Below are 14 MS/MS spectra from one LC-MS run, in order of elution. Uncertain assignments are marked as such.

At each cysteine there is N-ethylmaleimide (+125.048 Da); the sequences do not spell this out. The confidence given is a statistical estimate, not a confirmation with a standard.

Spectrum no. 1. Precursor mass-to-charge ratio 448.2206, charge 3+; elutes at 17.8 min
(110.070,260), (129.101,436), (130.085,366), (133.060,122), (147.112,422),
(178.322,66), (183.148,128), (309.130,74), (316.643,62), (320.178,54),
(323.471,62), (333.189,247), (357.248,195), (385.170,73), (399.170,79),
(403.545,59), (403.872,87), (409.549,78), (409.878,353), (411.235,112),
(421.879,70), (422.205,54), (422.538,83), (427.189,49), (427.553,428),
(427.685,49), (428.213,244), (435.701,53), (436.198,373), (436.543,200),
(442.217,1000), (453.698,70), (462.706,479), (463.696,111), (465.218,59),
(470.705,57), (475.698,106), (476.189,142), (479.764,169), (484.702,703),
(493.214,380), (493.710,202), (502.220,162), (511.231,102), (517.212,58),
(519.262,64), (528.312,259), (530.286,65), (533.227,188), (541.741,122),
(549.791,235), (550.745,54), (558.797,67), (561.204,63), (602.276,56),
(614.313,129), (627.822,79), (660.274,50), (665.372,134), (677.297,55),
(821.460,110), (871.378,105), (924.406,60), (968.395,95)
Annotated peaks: 147.112 -> y1; 357.248 -> y3; 528.312 -> y5; 665.372 -> y6; 333.189 -> y6(2+); 821.460 -> y8; 411.235 -> y8(2+); 479.764 -> y9(2+); 530.286 -> y10(2+); 558.797 -> y11(2+); 614.313 -> y12(2+); 409.878 -> y12(3+); 493.710 -> b10(2+); 129.101 -> y1-H2O; 130.085 -> y1-NH3; 549.791 -> y11-H2O(2+); 561.204 -> b6-H2O; 660.274 -> b7-H2O; 399.170 -> b8-H2O(2+); 968.395 -> b10-H2O; 484.702 -> b10-H2O(2+); 533.227 -> b11-H2O(2+); 442.217 -> precursor-H2O(3+); 309.130 -> internal-HGN; 110.070 -> imm(H)
Ranked matches:
- DQ[-17.0265]GTHGVHGNPLK	75%

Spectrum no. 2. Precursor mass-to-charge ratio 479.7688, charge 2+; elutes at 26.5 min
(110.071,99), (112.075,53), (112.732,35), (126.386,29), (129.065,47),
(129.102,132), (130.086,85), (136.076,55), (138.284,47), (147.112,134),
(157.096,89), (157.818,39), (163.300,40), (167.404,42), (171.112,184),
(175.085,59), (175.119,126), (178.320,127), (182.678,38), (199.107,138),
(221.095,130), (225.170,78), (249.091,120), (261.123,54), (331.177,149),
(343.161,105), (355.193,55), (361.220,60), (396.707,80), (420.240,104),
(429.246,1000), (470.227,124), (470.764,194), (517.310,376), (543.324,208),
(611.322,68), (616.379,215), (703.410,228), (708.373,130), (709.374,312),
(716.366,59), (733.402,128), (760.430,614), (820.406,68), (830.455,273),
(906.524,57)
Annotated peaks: 175.119 -> y1; 361.220 -> y3; 517.310 -> y5; 616.379 -> y6; 703.410 -> y7; 760.430 -> y8; 429.246 -> y9(2+); 199.107 -> b2; 343.161 -> b4; 420.240 -> y9-H2O(2+); 171.112 -> a2; 470.764 -> precursor-H2O(2+); 129.102 -> internal-VG-CO; 157.096 -> internal-VG
Ranked matches:
- TPGSVGVVSR	99%
Calculated monoisotopic mass: 957.5243 Da; Order not fixed by the main ion series: G6-V7, V8-S9

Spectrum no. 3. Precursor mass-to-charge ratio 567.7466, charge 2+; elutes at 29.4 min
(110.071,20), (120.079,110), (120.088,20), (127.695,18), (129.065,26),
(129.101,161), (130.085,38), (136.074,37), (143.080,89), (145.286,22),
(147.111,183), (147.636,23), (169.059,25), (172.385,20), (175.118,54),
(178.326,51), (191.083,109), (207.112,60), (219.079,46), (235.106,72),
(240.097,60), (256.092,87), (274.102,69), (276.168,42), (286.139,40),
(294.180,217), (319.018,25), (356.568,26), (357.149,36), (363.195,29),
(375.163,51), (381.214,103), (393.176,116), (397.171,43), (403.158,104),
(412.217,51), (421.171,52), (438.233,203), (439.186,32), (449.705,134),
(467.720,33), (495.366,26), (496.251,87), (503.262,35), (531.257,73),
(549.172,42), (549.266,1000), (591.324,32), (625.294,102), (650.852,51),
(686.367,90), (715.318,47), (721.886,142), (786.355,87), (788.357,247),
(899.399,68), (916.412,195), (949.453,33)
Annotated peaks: 175.118 -> y1; 496.251 -> y4; 625.294 -> y5; 788.357 -> y6; 916.412 -> y7; 219.079 -> b2; 449.705 -> y7-H2O(2+); 191.083 -> a2; 403.158 -> internal-QYE-H2O; 421.171 -> internal-QYE; 136.074 -> imm(Y)
Ranked matches:
- SMQYESYAR	99%
Calculated monoisotopic mass: 1133.4812 Da; Order not fixed by the main ion series: S1-M2, S6-A8

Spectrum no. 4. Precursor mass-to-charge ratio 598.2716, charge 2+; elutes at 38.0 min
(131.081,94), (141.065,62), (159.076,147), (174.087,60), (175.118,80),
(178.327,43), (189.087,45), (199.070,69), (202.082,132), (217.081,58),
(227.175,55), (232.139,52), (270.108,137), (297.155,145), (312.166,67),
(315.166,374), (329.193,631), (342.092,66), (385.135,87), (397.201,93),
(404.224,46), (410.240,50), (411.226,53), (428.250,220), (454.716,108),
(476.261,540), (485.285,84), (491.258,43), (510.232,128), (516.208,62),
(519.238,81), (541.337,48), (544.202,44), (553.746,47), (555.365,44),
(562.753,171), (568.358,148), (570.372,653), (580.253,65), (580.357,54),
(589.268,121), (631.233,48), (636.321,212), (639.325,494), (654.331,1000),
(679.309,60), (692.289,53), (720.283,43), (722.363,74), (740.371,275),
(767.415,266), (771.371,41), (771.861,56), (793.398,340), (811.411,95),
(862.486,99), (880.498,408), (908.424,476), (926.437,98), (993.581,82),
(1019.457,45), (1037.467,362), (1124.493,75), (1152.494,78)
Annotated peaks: 175.118 -> y1; 232.139 -> y2; 329.193 -> y3; 476.261 -> y4; 639.325 -> y5; 740.371 -> y6; 811.411 -> y7; 908.424 -> y8; 454.716 -> y8(2+); 1037.467 -> y9; 519.238 -> y9(2+); 1124.493 -> y10; 562.753 -> y10(2+); 159.076 -> b2; 385.135 -> b4; 720.283 -> b7; 312.166 -> y3-NH3; 722.363 -> y6-H2O; 793.398 -> y7-H2O; 397.201 -> y7-H2O(2+); 1019.457 -> y9-H2O; 510.232 -> y9-H2O(2+); 553.746 -> y10-H2O(2+); 141.065 -> b2-H2O; 270.108 -> b3-H2O; 131.081 -> a2; 692.289 -> a7; 589.268 -> precursor-H2O(2+); 189.087 -> internal-SE-CO; 199.070 -> internal-SE-H2O; 217.081 -> internal-SE
Ranked matches:
- ASED[-18.0106]ATYFPGR	80%
- ASEDAT[-18.0106]YFPGR	5%
Same sequence; the site is what is uncertain.

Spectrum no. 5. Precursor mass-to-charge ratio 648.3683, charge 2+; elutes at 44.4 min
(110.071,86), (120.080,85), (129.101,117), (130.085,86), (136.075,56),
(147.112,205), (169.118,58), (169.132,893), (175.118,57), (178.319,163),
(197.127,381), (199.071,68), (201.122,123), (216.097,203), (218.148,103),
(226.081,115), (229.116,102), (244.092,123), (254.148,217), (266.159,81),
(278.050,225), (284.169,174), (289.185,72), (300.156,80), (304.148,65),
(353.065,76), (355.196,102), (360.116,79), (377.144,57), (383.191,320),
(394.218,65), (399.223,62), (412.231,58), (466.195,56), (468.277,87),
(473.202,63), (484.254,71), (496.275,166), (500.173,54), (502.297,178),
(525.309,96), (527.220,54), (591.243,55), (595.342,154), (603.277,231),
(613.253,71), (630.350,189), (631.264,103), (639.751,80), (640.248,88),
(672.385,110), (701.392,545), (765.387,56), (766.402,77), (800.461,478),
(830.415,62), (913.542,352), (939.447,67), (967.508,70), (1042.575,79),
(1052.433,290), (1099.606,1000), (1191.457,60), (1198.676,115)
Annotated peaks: 147.112 -> y1; 218.148 -> y2; 502.297 -> y5; 630.350 -> y6; 701.392 -> y7; 800.461 -> y8; 913.542 -> y9; 1042.575 -> y10; 1099.606 -> y11; 1198.676 -> y12; 197.127 -> b2; 254.148 -> b3; 383.191 -> b4; 496.275 -> b5; 595.342 -> b6; 129.101 -> y1-H2O; 130.085 -> y1-NH3; 201.122 -> y2-NH3; 169.132 -> a2; 355.196 -> a4; 468.277 -> a5; 300.156 -> internal-GEL; 399.223 -> internal-VGEL
Ranked matches:
- PVGELVAQGNIAK	99%
Calculated monoisotopic mass: 1294.7245 Da; Order not fixed by the main ion series: G9-I11

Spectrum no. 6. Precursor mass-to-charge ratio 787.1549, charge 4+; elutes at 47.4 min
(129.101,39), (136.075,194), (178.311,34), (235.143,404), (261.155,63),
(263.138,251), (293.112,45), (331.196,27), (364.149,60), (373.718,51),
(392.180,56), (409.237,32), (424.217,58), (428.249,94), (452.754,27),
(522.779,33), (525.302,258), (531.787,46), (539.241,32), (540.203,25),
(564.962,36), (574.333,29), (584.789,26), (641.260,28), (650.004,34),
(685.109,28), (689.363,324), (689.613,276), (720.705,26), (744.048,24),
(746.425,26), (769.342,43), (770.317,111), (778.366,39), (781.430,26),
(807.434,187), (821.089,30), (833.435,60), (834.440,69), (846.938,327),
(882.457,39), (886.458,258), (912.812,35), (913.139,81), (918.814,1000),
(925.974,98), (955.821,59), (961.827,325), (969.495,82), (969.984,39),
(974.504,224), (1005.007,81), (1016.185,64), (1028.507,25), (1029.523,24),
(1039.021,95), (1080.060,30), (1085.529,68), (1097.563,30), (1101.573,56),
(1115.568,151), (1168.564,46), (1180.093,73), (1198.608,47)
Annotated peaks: 331.196 -> y3; 428.249 -> y4; 525.302 -> y5; 807.434 -> y8; 846.938 -> y16(2+); 564.962 -> y16(3+); 882.457 -> y17(2+); 925.974 -> y18(2+); 969.495 -> y19(2+); 1005.007 -> y20(2+); 821.089 -> y24(3+); 886.458 -> y26(3+); 918.814 -> y27(3+); 689.363 -> y27(4+); 961.827 -> y28(3+); 1016.185 -> y29(3+); 263.138 -> b2; 392.180 -> b3; 129.101 -> y1-H2O; 235.143 -> a2; 293.112 -> internal-YE; 136.075 -> imm(Y); 689.613 -> y27(4+)+i
Ranked matches:
- VYEPPVRQPAASSAPFVRPSSDPNAPPPSK	90%
Calculated monoisotopic mass: 3144.5992 Da; Order not fixed by the main ion series: P5-V6, R7-A10, P15-D22, P23-A25, P28-K30

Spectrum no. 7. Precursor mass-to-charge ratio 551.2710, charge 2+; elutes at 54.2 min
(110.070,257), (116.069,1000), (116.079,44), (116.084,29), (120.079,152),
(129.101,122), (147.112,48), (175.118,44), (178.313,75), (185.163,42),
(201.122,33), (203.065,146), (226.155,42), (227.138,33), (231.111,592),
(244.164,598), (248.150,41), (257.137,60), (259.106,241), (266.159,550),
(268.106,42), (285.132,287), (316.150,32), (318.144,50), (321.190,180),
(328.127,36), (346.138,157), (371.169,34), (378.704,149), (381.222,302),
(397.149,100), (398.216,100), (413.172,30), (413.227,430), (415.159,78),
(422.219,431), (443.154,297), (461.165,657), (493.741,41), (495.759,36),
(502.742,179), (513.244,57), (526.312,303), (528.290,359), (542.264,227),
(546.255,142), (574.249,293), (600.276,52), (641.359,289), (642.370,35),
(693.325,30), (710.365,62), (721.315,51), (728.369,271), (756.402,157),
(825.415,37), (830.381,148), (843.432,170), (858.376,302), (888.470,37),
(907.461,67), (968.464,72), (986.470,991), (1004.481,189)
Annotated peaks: 116.069 -> y1; 244.164 -> y2; 381.222 -> y3; 528.290 -> y4; 321.190 -> y5(2+); 756.402 -> y6; 378.704 -> y6(2+); 843.432 -> y7; 422.219 -> y7(2+); 495.759 -> y8(2+); 259.106 -> b2; 346.138 -> b3; 461.165 -> b4; 574.249 -> b5; 721.315 -> b6; 858.376 -> b7; 986.470 -> b8; 493.741 -> b8(2+); 226.155 -> y2-H2O; 227.138 -> y2-NH3; 825.415 -> y7-H2O; 328.127 -> b3-H2O; 443.154 -> b4-H2O; 968.464 -> b8-H2O; 231.111 -> a2; 318.144 -> a3; 546.255 -> a5; 693.325 -> a6; 830.381 -> a7; 542.264 -> precursor-H2O(2+); 203.065 -> internal-SD; 257.137 -> internal-FH-CO; 266.159 -> internal-HK; 285.132 -> internal-FH; 316.150 -> internal-SDL; 398.216 -> internal-LFH; 413.227 -> internal-FHK; 513.244 -> internal-DLFH; 526.312 -> internal-LFHK; 110.070 -> imm(H); 120.079 -> imm(F)
Ranked matches:
- [-18.0106]-EFSDLFHKP	90%
Calculated monoisotopic mass: 1100.5291 Da; Order not fixed by the main ion series: none

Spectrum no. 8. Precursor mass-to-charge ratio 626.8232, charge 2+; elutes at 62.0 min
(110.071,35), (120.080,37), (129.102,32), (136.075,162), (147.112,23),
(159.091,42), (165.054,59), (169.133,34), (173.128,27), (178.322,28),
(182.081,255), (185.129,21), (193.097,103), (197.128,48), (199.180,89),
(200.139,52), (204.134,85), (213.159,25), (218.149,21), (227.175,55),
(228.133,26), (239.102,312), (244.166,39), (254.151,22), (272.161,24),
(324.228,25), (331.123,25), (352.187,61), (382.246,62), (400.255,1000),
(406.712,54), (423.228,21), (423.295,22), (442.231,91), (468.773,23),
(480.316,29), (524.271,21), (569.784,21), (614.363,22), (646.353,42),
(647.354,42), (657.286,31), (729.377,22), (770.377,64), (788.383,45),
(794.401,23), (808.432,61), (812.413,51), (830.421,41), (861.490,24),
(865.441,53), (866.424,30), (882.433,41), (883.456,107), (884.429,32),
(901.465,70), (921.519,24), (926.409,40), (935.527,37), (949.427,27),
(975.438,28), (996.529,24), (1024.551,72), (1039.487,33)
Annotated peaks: 182.081 -> y1; 239.102 -> y2; 352.187 -> y3; 423.228 -> y4; 524.271 -> y5; 227.175 -> b2; 729.377 -> b7; 830.421 -> b8; 901.465 -> b9; 812.413 -> b8-H2O; 883.456 -> b9-H2O; 884.429 -> b9-NH3; 996.529 -> b10-H2O; 199.180 -> a2; 331.123 -> internal-NDT; 136.075 -> imm(Y)
Ranked matches:
- LINDTTATALGY	99%
Calculated monoisotopic mass: 1251.6347 Da; Order not fixed by the main ion series: N3-A7

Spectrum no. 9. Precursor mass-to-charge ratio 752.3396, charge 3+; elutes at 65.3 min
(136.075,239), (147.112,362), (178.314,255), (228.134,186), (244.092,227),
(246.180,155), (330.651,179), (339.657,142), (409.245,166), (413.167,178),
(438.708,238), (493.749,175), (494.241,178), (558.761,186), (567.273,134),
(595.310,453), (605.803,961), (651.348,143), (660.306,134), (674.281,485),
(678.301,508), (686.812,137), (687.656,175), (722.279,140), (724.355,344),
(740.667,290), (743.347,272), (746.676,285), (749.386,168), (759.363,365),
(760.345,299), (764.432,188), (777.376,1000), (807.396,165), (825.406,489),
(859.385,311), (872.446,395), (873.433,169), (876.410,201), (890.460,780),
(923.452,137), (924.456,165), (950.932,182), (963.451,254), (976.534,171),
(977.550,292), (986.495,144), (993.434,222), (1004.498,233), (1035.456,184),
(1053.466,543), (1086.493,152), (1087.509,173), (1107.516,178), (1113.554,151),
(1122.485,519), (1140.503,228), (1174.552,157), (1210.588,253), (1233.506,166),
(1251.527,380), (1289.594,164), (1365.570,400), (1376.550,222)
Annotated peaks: 147.112 -> y1; 246.180 -> y2; 409.245 -> y3; 595.310 -> y5; 724.355 -> y6; 825.406 -> y7; 1053.466 -> y8; 1122.485 -> y9; 1251.527 -> y10; 1365.570 -> y11; 678.301 -> b5; 339.657 -> b5(2+); 777.376 -> b6; 890.460 -> b7; 1004.498 -> b8; 567.273 -> b9(2+); 859.385 -> b14(2+); 807.396 -> y7-H2O; 1035.456 -> y8-H2O; 1233.506 -> y10-H2O; 674.281 -> y11-H2O(2+); 950.932 -> y15-H2O(2+); 660.306 -> b5-H2O; 330.651 -> b5-H2O(2+); 759.363 -> b6-H2O; 760.345 -> b6-NH3; 872.446 -> b7-H2O; 873.433 -> b7-NH3; 986.495 -> b8-H2O; 493.749 -> b8-H2O(2+); 494.241 -> b8-NH3(2+); 558.761 -> b9-NH3(2+); 746.676 -> precursor-NH3(3+); 228.134 -> internal-LN; 244.092 -> internal-NE; 136.075 -> imm(Y)
Ranked matches:
- QAHLCVLNES[-18.0106]CTEGEYVK	80%
- QAHLCVLNESCT[-18.0106]EGEYVK	5%
Same sequence; the site is what is uncertain.

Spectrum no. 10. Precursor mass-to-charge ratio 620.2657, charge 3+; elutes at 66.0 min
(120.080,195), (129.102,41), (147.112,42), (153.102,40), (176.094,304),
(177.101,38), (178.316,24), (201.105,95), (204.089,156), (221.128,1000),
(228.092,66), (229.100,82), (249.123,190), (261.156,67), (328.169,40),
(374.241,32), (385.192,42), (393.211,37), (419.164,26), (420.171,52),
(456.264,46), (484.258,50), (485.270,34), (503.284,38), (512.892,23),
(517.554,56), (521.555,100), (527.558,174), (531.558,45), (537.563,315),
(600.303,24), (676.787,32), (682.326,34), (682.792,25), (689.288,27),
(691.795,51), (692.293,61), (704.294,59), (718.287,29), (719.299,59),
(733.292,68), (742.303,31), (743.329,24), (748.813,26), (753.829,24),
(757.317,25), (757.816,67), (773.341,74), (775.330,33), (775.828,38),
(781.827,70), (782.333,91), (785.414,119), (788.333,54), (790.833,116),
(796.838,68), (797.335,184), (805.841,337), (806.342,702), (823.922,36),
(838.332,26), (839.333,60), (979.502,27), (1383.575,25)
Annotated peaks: 147.112 -> y1; 261.156 -> y2; 374.241 -> y3; 503.284 -> y4; 785.414 -> y7; 393.211 -> y7(2+); 691.795 -> y13(2+); 757.317 -> y14(2+); 805.841 -> y15(2+); 537.563 -> y15(3+); 249.123 -> b2; 129.102 -> y1-H2O; 485.270 -> y4-H2O; 600.303 -> y5-NH3; 682.792 -> y13-H2O(2+); 796.838 -> y15-H2O(2+); 797.335 -> y15-NH3(2+); 328.169 -> b3-H2O; 221.128 -> a2; 201.105 -> internal-PM-CO; 229.100 -> internal-PM; 385.192 -> internal-PMVG; 484.258 -> internal-PMVGV; 120.080 -> imm(F); 692.293 -> y13(2+)+i
Ranked matches:
- TFPMVGVSSDPANELNK + an iron(III) ion in place of three protons (+52.911 Da) (site open)	90%
Protein match: Eukaryotic translation initiation factor 3 subunit B (PRT1, A0A0K3CEB3)

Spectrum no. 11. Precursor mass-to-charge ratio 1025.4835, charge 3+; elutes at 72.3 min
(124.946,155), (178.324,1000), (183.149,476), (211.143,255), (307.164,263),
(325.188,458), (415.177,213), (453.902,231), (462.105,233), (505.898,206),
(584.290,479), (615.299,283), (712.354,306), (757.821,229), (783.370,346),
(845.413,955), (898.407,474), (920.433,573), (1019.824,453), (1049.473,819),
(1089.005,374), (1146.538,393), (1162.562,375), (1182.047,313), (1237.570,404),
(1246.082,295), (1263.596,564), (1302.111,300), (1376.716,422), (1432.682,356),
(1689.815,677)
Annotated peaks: 920.433 -> y7; 1049.473 -> y8; 1162.562 -> y9; 1263.596 -> y10; 1689.815 -> y14; 845.413 -> y14(2+); 1089.005 -> y19(2+); 1182.047 -> y21(2+); 1246.082 -> y22(2+); 1432.682 -> y25(2+); 211.143 -> b2; 325.188 -> b3; 584.290 -> b5; 712.354 -> b6; 783.370 -> b7; 898.407 -> b8; 1146.538 -> b21(2+); 1237.570 -> y22-NH3(2+); 183.149 -> a2; 1019.824 -> precursor-NH3(3+)
Ranked matches:
- PLNMQQADLDASTPSELTIEHYGWTEK	90%
Calculated monoisotopic mass: 3073.4339 Da; Order not fixed by the main ion series: P1-L2, M4-Q5, L9-T13, P14-L17, Y22-K27

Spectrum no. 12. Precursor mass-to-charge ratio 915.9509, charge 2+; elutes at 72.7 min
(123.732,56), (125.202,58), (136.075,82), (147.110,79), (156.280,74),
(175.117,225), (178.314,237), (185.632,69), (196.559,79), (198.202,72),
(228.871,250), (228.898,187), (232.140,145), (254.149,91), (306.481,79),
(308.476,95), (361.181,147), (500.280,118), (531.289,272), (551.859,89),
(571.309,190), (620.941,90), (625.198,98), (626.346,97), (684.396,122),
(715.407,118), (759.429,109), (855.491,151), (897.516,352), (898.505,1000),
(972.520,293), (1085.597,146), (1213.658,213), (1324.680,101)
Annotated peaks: 175.117 -> y1; 361.181 -> y3; 531.289 -> y5; 715.407 -> y7; 972.520 -> y9; 1085.597 -> y10; 1213.658 -> y11; 1324.680 -> y12-NH3
Ranked matches:
- EWSSQQIQEAIGIADR	90%
Calculated monoisotopic mass: 1829.8908 Da; Order not fixed by the main ion series: E1-Q5, Q8-E9, A10-I11, G12-I13, A14-D15

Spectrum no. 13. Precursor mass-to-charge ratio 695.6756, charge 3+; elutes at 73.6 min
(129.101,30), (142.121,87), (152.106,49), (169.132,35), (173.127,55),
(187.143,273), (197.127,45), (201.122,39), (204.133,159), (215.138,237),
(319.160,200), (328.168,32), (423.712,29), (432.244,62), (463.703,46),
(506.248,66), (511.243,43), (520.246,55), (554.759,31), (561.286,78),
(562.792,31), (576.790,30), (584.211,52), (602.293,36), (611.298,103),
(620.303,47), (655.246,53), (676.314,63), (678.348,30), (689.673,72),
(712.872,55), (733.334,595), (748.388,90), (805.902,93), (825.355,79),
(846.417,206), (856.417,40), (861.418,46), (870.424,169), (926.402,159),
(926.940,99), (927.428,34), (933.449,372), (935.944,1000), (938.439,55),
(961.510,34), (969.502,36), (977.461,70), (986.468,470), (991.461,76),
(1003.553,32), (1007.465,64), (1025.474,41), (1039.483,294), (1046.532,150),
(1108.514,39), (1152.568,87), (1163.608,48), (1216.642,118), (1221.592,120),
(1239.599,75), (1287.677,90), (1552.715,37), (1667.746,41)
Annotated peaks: 204.133 -> y2; 319.160 -> y3; 432.244 -> y4; 561.286 -> y5; 676.314 -> y6; 733.334 -> y7; 846.417 -> y8; 423.712 -> y8(2+); 933.449 -> y9; 1046.532 -> y10; 1216.642 -> y12; 1287.677 -> y13; 712.872 -> y14(2+); 748.388 -> y15(2+); 805.902 -> y16(2+); 870.424 -> y17(2+); 935.944 -> y18(2+); 986.468 -> y19(2+); 215.138 -> b2; 926.402 -> b9; 463.703 -> b9(2+); 1039.483 -> b10; 520.246 -> b10(2+); 1152.568 -> b11; 576.790 -> b11(2+); 1239.599 -> b12; 620.303 -> b12(2+); 129.101 -> y1-H2O; 861.418 -> y17-H2O(2+); 926.940 -> y18-H2O(2+); 927.428 -> y18-NH3(2+); 977.461 -> y19-H2O(2+); 197.127 -> b2-H2O; 328.168 -> b3-H2O; 511.243 -> b10-H2O(2+); 1221.592 -> b12-H2O; 611.298 -> b12-H2O(2+); 187.143 -> a2; 689.673 -> precursor-H2O(3+); 173.127 -> internal-LS-CO; 201.122 -> internal-LS
Ranked matches:
- LTMEDAHAGILSLGDELN[+0.9840]GK	99%
Calculated monoisotopic mass: 2084.0096 Da; Order not fixed by the main ion series: G19-K20

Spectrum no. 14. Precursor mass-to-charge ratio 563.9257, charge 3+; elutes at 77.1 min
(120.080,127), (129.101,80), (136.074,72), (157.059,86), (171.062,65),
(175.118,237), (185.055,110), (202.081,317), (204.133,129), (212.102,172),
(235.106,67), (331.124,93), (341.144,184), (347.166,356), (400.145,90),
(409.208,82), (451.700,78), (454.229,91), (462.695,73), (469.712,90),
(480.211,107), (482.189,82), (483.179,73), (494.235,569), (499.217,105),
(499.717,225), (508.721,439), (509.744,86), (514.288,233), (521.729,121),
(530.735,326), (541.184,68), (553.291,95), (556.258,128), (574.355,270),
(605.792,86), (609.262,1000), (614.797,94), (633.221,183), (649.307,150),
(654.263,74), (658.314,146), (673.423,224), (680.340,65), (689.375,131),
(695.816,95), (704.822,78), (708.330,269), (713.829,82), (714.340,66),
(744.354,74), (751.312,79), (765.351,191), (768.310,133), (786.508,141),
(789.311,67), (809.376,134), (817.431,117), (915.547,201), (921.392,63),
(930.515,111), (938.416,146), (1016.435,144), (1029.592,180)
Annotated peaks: -
Ranked matches: no peptide assigned

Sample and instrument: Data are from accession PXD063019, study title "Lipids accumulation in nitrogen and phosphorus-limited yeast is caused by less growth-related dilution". Species listed for the study: Yarrowia lipolytica and Rhodotorula toruloides. Enzyme: trypsin. The peptide ions were fragmented by HCD.